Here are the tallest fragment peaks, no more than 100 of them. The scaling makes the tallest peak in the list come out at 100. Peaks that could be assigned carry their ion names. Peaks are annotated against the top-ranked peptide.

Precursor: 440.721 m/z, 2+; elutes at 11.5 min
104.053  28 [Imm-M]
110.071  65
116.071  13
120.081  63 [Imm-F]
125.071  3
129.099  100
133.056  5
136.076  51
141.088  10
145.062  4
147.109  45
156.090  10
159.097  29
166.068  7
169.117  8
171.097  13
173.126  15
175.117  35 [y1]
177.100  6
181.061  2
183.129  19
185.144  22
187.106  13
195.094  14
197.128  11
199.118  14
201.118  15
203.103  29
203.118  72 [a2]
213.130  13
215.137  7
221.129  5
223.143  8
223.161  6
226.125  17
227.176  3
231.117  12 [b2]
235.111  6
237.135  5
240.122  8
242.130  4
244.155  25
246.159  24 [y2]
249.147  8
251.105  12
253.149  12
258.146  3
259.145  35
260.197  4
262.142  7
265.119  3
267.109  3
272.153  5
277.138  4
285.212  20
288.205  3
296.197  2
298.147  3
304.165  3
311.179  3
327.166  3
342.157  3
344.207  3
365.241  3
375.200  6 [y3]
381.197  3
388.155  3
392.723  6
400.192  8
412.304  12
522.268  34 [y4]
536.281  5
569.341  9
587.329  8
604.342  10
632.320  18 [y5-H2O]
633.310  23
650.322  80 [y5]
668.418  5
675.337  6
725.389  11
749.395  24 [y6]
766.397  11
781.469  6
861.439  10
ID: MVQFEAR
Estimated confidence: firm
PTMs: none; Elemental formula: C38H61N11O11S; Monoisotopic mass: 879.4273 Da; Explained intensity: 30%

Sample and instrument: Protein cleavage by trypsin.